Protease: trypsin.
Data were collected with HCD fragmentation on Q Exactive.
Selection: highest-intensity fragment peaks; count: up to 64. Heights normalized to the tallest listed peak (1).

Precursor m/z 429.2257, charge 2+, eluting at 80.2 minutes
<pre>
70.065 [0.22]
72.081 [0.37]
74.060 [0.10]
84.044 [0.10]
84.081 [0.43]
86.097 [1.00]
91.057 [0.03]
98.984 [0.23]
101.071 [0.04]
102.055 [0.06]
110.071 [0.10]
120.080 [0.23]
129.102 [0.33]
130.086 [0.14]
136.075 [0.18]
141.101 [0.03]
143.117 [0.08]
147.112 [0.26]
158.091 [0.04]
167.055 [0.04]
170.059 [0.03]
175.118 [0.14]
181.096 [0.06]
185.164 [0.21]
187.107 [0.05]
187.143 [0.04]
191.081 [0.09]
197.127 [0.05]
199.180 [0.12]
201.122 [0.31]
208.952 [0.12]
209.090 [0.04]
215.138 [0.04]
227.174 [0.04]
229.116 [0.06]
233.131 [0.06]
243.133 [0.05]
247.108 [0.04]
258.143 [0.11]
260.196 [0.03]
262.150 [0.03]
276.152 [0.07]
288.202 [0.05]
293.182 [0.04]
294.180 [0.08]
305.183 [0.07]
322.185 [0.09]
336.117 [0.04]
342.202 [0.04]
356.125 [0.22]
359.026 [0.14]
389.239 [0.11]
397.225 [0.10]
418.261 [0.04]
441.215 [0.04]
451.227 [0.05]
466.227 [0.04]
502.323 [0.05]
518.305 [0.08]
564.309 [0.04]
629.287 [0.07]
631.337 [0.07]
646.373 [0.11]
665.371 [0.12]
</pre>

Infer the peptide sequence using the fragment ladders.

The neutral mass of the precursor (m/z 429.2257, 2+) is 856.437 Da.

y series from the C-terminal end, starting value H2O + H+ (19.018):
y1 147.112: +128.094 = K
y2 276.152: +129.040 = E
y3 389.239: +113.087 = L/I
y4 502.323: +113.084 = L/I
From the last y ion up to MH+: 355.12 = a gap (residues unknown)

Starting from a proton (1.007), the b series reads from the N-terminus:
b2 209.090: +208.083 = a gap (could be A + H, in either order)
b3 356.125: +147.035 = M(+15.99)

These steps get as far as <208.083>M[Oxidation]LLEK, leaving the gaps open. Any L could be I.

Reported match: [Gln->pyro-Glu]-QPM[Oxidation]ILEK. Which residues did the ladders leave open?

[Gln->pyro-Glu]-QP accounts for the 208.083 gap (calc. 208.085).
Whole peptide: calculated 856.436 Da, measured 856.437.

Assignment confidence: very strong
Identified fragments:
Imm-P	70.065
a1+	84.044
Imm-K-NH3	84.081
Imm-L/I	86.097
Imm-Q	101.071
Imm-E	102.055
y1-H2O+	129.102
y1-NH3+	130.086
y1+	147.112
a2+	181.096
b2-H2O+	191.081
b2+	209.090
y2-H2O+	258.143
y2+	276.152
b3+	356.125
y3+	389.239
precursor-CH4SO++	397.225
y4+	502.323
y5-H2O+	631.337